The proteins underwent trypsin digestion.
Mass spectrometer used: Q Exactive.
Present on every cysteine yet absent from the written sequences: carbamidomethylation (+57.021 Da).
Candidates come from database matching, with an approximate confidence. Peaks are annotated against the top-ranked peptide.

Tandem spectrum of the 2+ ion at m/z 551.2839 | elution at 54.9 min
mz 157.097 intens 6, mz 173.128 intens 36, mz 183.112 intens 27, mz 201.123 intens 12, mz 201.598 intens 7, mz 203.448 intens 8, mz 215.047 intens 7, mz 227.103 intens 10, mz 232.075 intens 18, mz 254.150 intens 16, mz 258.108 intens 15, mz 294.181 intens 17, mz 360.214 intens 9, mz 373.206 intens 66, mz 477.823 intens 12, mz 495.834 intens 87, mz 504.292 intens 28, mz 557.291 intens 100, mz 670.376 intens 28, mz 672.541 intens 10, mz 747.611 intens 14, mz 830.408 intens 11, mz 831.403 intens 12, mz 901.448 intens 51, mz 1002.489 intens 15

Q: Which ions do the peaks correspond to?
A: 373.206 y3 | 557.291 y5 | 670.376 y6 | 830.408 y7 | 901.448 y8 | 1002.489 y9 | 201.123 b2 | 183.112 b2-H2O | 254.150 b3-H2O | 173.128 a2 | 227.103 internal-PE | 232.075 internal-AC

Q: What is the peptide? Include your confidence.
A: VTACIPSPEK
Certainty: 99%